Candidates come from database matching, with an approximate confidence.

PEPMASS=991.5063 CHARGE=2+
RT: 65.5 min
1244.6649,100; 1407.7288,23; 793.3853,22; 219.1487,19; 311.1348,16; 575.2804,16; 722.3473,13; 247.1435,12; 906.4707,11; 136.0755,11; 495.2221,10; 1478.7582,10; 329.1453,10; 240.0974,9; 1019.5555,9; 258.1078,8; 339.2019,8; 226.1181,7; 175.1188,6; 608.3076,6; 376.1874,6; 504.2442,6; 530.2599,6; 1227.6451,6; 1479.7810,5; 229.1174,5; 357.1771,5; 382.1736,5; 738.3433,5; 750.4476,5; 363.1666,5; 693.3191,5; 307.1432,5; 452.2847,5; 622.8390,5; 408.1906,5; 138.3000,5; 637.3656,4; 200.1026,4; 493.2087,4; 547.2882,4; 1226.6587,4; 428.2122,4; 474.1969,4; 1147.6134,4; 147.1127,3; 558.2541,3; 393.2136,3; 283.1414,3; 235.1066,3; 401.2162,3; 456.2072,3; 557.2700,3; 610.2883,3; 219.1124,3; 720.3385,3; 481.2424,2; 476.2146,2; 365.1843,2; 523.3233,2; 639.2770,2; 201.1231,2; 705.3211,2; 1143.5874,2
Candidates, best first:
  FVEQAYPQLIANLSTC(+57.02)K: near certain
PTMs: carbamidomethylation on C16
Formula: C89H140N22O27S
Monoisotopic mass: 1980.9979 Da
Intensity explained: 85%
Protein: Ferredoxin hydrogenase (Moth_1883, Q2RHA6)
Residues: 185-201
Organism: Moorella thermoacetica
Measured neutral mass: 1980.998 Da
Interpreted peaks:
1244.6649,100 (y11); 1407.7288,23 (y12); 793.3853,22 (y7); 219.1487,19 (a2); 311.1348,16 (int(EQA-H2O)); 575.2804,16 (b5); 722.3473,13 (y6); 247.1435,12 (b2); 906.4707,11 (y8); 136.0755,11 (Imm-Y); 495.2221,10 (y4); 1478.7582,10 (y13); 329.1453,10 (int(EQA)); 240.0974,9 (int(EQ-H2O)); 1019.5555,9 (y9); 258.1078,8 (int(EQ)); 339.2019,8 (int(PQL)); 226.1181,7 (int(PQ)); 175.1188,6 (?); 608.3076,6 (y5); 376.1874,6 (b3); 504.2442,6 (b4); 530.2599,6 (?); 1227.6451,6 (y11-NH3); 1479.7810,5 (?); 229.1174,5 (int(VE)); 357.1771,5 (int(VEQ)); 382.1736,5 (?); 738.3433,5 (b6); 750.4476,5 (?); 363.1666,5 (int(QAY)); 693.3191,5 (?); 307.1432,5 (y2); 452.2847,5 (int(PQLI)); 622.8390,5 (y11^2); 408.1906,5 (y3); 138.3000,5 (?); 637.3656,4 (int(PQLIAN)); 200.1026,4 (int(QA)); 493.2087,4 (?); 547.2882,4 (a5); 1226.6587,4 (y11-H2O); 428.2122,4 (int(VEQA)); 474.1969,4 (?); 1147.6134,4 (y10); 147.1127,3 (y1); 558.2541,3 (b5-NH3); 393.2136,3 (?); 283.1414,3 (?); 235.1066,3 (int(AY)); 401.2162,3 (?); 456.2072,3 (?); 557.2700,3 (b5-H2O); 610.2883,3 (?); 219.1124,3 (?); 720.3385,3 (b6-H2O); 481.2424,2 (?); 476.2146,2 (?); 365.1843,2 (?); 523.3233,2 (int(PQLIA)); 639.2770,2 (?); 201.1231,2 (int(LS)); 705.3211,2 (y6-NH3); 1143.5874,2 (?)

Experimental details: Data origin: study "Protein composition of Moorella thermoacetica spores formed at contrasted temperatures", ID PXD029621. Sample organism: Moorella thermoacetica ATCC 39073. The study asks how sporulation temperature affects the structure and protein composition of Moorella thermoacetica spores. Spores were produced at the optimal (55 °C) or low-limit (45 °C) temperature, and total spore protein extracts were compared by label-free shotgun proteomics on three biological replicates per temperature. Recorded for this sample: strain: ATCC 39073; material: spores; treatment: sporulation at 55 °C; medium: meat liver agar; extract: total spore protein extract. Protease for the digest: trypsin. The spectra come from Exactive Plus, and fragmentation was by HCD.